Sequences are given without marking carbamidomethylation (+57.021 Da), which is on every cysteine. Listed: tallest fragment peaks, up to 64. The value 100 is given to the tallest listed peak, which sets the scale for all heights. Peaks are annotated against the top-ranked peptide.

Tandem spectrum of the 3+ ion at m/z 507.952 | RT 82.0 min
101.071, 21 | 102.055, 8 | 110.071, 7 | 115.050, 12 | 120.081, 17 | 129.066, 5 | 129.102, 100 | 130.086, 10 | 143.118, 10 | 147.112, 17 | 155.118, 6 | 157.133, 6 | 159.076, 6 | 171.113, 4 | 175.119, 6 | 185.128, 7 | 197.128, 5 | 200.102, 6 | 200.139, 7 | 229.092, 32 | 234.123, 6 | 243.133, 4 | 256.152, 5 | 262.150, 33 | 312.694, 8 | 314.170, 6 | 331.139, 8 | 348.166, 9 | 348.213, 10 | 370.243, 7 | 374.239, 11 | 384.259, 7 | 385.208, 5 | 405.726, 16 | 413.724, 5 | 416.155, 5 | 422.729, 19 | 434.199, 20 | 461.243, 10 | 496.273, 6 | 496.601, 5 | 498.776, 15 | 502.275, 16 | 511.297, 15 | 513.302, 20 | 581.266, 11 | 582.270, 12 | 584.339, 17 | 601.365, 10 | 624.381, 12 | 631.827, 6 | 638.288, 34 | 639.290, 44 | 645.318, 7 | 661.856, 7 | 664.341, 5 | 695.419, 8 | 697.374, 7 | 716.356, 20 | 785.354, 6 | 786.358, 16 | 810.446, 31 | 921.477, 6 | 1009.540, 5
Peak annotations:
147.112,y1 +K
374.239,y3 +NI
511.297,y4 +H
256.152,y4 2+
624.381,y5 +L
312.694,y5 2+
695.419,y6 +A
348.213,y6 2+
810.446,y7 +N(+0.98)
405.726,y7 2+
1009.540,y9 +AQ
661.856,y12 2+ +ALE
697.374,y13 2+ +A
200.139,b2 +KA
384.259,b4 +AL
513.302,b5 +E
584.339,b6 +A
631.827,b12 2+
129.102,y1-H2O
130.086,y1-NH3
921.477,y8-NH3
461.243,y8-NH3 2+
496.273,b5-NH3
502.275,precursor-NH3 3+
314.170,internal-ALE
385.208,internal-AALE
101.071,immonium Q
102.055,immonium E
110.071,immonium H
Best hit: KAALEAQN(+0.98)ALHNIK
How sure: 99%
Also possible: nothing close
Calculated mass: 1520.8311 Da
Source protein: CUGBP Elav-like family member 2 (CELF2, O95319)
Residues: 94-107
Protein's organism: Homo sapiens
Measured neutral mass: 1520.834 Da

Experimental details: Taxonomy: Homo sapiens. Recorded for this sample: strain: K562; material: nuclei; treatment: UV crosslinking; dose: 0.4 J/cm2 UVC; extract: serial poly(A) RNA interactome capture; method: nanoLC-MS/MS Q Exactive Plus, data-dependent; fraction: strong anion exchange pH 11. Proteins were subjected to digestion with trypsin. The peptide ions were fragmented by HCD.